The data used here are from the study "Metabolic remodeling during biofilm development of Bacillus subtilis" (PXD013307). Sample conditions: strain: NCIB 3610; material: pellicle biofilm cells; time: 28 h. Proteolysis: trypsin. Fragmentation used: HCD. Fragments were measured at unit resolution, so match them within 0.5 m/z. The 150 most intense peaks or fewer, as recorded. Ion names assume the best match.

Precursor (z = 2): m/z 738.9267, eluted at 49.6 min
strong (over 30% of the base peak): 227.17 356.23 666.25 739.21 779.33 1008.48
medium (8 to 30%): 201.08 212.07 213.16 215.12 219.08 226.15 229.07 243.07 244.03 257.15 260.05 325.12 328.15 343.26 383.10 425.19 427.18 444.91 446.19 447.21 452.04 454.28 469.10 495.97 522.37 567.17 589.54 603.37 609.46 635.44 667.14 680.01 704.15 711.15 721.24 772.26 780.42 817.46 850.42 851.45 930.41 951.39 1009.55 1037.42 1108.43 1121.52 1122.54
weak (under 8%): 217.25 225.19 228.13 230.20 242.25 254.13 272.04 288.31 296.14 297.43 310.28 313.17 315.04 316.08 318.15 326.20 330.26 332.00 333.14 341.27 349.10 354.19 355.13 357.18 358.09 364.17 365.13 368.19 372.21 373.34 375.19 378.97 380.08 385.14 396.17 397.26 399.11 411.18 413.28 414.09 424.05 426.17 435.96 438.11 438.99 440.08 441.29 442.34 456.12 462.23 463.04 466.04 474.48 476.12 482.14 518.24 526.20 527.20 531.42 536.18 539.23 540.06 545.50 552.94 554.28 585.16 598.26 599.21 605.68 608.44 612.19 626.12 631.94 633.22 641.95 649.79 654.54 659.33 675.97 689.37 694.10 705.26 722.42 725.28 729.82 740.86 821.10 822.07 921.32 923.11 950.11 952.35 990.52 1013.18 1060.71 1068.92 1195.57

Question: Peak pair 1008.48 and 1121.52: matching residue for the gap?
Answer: Gap: 113.04 | Match: leucine or isoleucine (L/I) | Residue mass: 113.08

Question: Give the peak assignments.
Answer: y4 (446.19), y6 +GY (666.25), y7 +I (779.33), y8 +A (850.42), y9 +T (951.39), y10 +G (1008.48), y11 +I (1121.52), b2 +IL (227.17), b3 +E (356.23), b5 +IG (526.20), y10-H2O (990.52), a3 (328.15), p-H2O^2+ (729.82), b3 M+1 (357.18), y6 M+1 (667.14), y7 M+1 (780.42), y8 M+1 (851.45), y9 M+1 (952.35), y10 M+1 (1009.55), y11 M+1 (1122.54)

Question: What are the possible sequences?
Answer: ILEIGTAIGYSAIR
Confidence: almost certain

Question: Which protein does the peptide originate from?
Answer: tRNA 5-hydroxyuridine methyltransferase (trmR, O32036), residues 58 to 71.

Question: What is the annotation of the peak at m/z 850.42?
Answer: The peak at m/z 850.42 is assigned to y8, which represents the last 8 residues (AIGYSAIR), charge 1+.

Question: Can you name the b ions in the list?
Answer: b2, b3 and b5.

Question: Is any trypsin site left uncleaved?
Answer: The peptide contains none.